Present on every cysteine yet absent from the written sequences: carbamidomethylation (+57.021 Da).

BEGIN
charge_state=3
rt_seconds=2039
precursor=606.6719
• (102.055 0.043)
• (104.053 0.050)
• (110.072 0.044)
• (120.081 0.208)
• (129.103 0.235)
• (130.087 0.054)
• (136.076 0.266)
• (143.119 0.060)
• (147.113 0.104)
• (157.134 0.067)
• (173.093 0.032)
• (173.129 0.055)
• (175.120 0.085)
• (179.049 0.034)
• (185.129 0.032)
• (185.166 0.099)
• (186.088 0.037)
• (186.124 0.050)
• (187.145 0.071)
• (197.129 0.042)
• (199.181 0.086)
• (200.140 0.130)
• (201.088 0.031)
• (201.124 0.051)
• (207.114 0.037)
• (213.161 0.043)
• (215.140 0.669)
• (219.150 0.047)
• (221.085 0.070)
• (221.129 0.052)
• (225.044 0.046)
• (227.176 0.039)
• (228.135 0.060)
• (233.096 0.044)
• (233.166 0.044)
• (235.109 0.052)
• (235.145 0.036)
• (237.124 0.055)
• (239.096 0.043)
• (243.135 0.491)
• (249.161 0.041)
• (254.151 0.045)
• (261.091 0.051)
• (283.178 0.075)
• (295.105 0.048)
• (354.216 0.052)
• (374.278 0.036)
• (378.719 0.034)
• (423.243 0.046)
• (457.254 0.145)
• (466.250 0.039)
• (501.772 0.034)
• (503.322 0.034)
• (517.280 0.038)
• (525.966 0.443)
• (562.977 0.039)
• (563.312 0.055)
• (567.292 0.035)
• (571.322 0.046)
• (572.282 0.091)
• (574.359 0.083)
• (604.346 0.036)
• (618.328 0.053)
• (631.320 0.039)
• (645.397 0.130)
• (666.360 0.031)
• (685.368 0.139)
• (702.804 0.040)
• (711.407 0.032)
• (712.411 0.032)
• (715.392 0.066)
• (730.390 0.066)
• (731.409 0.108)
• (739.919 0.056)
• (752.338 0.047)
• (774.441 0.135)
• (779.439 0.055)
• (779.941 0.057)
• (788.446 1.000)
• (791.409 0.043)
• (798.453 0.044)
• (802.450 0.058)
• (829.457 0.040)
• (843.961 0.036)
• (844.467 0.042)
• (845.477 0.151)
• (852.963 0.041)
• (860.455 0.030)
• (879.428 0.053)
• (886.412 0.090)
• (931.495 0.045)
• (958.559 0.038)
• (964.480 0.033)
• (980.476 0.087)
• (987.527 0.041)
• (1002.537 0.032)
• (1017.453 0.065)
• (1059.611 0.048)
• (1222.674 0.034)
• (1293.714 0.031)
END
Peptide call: IEPGKAYTLAEAAEKVK
ID confidence: 0.99
Modified residues: none
Mass error: +0.2 ppm
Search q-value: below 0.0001
Explained peaks: 147.11: y1, 374.28: y3, 503.32: y4, 574.36: y5, 645.40: y6, 774.44: y7, 845.48: y8, 423.24: y8++, 958.56: y9, 1059.61: y10, 1222.67: y11, 1293.71: y12, 711.41: y13++, 739.92: y14++, 788.45: y15++, 525.97: y15+++, 852.96: y16++, 243.14: b2, 860.46: b8, 129.10: y1-H2O, 130.09: y1-NH3, 378.72: y7-H2O++, 731.41: y14-NH3++, 779.44: y15-H2O++, 843.96: y16-H2O++, 254.15: b5-H2O++, 215.14: a2, 157.13: internal-LA-CO, 173.09: internal-AE-CO, 185.13: internal-LA, 186.12: internal-GK, 200.14: internal-KA, 201.09: internal-AE, 207.11: internal-AY-CO, 235.11: internal-AY, 283.18: internal-PGK, 354.22: internal-PGKA, 517.28: internal-PGKAY, 618.33: internal-PGKAYT, 102.06: Imm-E, 136.08: Imm-Y, 779.94: y15-H2O++ isotope, 844.47: y16-H2O++ isotope

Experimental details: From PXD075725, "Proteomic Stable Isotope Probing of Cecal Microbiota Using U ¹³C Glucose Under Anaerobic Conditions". Sample conditions: organism: mouse cecal microbiota; treatment: 100% U-13C glucose labelling; medium: deoxygenated M9 medium with 0.3 g/L sodium thioglycolate; setting: anaerobic incubation. Protease for the digest: trypsin. Instrument: Orbitrap Fusion Lumos; fragmentation: HCD.